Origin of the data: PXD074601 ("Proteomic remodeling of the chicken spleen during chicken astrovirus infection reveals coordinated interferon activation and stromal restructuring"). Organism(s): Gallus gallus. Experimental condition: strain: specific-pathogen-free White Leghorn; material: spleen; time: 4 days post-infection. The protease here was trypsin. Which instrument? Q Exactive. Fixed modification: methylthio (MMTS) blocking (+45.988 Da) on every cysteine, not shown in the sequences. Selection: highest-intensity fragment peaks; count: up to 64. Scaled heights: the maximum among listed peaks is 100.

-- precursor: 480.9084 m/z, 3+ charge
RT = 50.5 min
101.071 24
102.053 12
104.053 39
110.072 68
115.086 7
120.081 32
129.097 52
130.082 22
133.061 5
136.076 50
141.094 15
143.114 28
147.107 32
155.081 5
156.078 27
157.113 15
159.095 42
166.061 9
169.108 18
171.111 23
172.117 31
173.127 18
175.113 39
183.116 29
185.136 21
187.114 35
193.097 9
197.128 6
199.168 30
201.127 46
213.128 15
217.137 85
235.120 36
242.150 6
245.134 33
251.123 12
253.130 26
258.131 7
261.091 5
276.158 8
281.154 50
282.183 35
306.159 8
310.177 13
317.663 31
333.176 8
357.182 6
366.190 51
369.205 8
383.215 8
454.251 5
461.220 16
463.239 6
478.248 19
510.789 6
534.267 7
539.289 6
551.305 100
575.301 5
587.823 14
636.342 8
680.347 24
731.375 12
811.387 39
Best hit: MLVASQMEPAHAR [almost certain]
PTMs: none
Calculated monoisotopic mass: 1439.7013 Da
Precursor error: +1.4 ppm
Matched intensity: 33%
Bond coverage: 6 of 12
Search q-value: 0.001
Neutral mass: 1439.703 Da
Ions assigned: imm(Q) 101.071 | imm(M) 104.053 | imm(H) 110.072 | a2 217.137 | b2 245.134 | y5 2+ 276.158 | y3-NH3 366.190 | y3 383.215 | y4 454.251 | y8-H2O 2+ 461.220 | y5 551.305 | y6 680.347 | y7 811.387